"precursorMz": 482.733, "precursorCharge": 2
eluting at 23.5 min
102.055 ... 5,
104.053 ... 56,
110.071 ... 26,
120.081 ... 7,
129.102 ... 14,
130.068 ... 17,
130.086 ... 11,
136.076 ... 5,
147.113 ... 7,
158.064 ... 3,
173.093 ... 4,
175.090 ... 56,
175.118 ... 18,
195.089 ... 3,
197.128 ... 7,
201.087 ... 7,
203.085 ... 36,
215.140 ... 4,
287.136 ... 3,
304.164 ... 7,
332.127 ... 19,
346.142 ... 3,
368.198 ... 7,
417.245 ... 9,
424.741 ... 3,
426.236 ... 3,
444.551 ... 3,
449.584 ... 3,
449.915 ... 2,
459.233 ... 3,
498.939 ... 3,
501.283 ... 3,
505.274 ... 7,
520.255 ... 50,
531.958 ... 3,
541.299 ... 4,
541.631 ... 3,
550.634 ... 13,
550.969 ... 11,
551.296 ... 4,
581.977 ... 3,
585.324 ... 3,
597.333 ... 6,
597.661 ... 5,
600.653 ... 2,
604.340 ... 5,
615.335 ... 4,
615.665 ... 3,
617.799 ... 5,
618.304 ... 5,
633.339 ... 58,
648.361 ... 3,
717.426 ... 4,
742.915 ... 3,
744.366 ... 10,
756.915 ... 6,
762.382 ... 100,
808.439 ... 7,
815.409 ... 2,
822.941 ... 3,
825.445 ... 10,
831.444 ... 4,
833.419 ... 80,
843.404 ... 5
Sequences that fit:
1) MAELCIER (almost certain, 99%)
PTMs: none
Molecular formula: C39H69N11O13S2
Calculated mass: 963.4518 Da
Intensity explained: 67%
Cleavages seen: 7 of 7
Source protein: Transcription termination factor Rho (rho, B2UQ10)
Organism: Akkermansia muciniphila
Measured neutral mass: 963.451 Da
Order not shown by the fragments: none
Fragment annotation:
- Imm-E, 102.06
- Imm-M, 104.05
- internal AE-CO, 173.09
- a2, 175.09
- y1, 175.12
- internal AE, 201.09
- b2, 203.09
- y2-NH3, 287.14
- y2, 304.16
- b3, 332.13
- internal ELC, 346.14
- y3, 417.25
- y4, 520.26
- y5, 633.34
- y6-H2O, 744.37
- y6, 762.38
- y7-H2O, 815.41
- y7, 833.42

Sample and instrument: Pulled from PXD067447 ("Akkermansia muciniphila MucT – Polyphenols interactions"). Species of origin: Akkermansia muciniphila ATCC BAA-835. Proteins were subjected to digestion with trypsin. Mass spectrometer Orbitrap Exploris 480, fragmentation HCD.